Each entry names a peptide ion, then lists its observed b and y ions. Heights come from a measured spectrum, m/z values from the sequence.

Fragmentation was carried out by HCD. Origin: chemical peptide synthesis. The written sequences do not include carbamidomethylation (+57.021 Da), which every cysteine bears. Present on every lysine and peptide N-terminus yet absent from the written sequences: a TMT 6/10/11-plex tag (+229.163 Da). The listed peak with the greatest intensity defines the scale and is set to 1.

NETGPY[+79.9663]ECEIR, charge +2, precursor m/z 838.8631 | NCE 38
(175.119,0.93) [y1+]
(288.203,1.00) [y2+]
(344.213,0.47) [b1+]
(417.246,0.08) [y3+]
(473.256,0.55) [b2+]
(574.303,0.38) [b3+]
(577.276,0.27) [y4+]
(631.325,0.48) [b4+]
(706.319,0.05) [y5+]
(971.407,0.08) [b6+]
(1046.401,0.12) [y7+]
(1100.450,0.14) [b7+]
(1103.423,0.26) [y8+]
(1204.470,0.19) [y9+]
(1389.523,0.09) [b9+]
(1502.607,0.11) [b10+]

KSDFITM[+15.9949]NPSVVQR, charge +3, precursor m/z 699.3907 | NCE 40
(175.119,0.25) [y1+]
(294.218,0.03) [b1++]
(303.178,0.04) [y2+]
(343.203,0.02) [y6++]
(395.247,1.00) [b3++]
(402.246,0.04) [y3+]
(468.781,0.27) [b4++]
(501.314,0.05) [y4+]
(525.323,0.14) [b5++]
(575.847,0.13) [b6++]
(587.428,0.02) [b1+]
(588.346,0.06) [y5+]
(685.399,0.22) [y6+]
(706.386,0.03) [b8++]
(789.487,0.09) [b3+]
(799.442,0.09) [y7+]
(936.555,0.06) [b4+]
(1049.640,0.03) [b5+]

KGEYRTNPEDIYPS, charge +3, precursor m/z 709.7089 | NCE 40
(203.103,0.51) [y2+]
(366.166,0.03) [y3+]
(387.250,0.02) [b3++]
(546.832,0.02) [b5++]
(587.428,0.02) [b1+]
(654.377,0.04) [b7++]
(767.425,0.06) [b9++]
(773.492,0.03) [b3+]
(824.938,1.00) [b10++]
(881.480,0.05) [b11++]

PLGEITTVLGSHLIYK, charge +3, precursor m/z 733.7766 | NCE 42
(376.276,0.59) [y1+]
(440.307,0.15) [b2+]
(451.787,0.06) [y5++]
(495.303,0.02) [y6++]
(497.328,0.10) [b3+]
(539.339,1.00) [y2+]
(626.371,0.63) [b4+]
(652.423,0.91) [y3+]
(680.414,0.02) [y10++]
(717.911,0.04) [b12++]
(739.455,0.32) [b5+]
(765.507,0.43) [y4+]
(774.453,0.02) [b13++]
(840.503,0.23) [b6+]
(902.566,0.07) [y5+]
(941.551,0.31) [b7+]
(989.598,0.02) [y6+]
(1040.619,0.17) [b8+]
(1046.620,0.09) [y7+]
(1153.703,0.10) [b9+]
(1159.704,0.05) [y8+]
(1210.724,0.08) [b10+]
(1297.756,0.09) [b11+]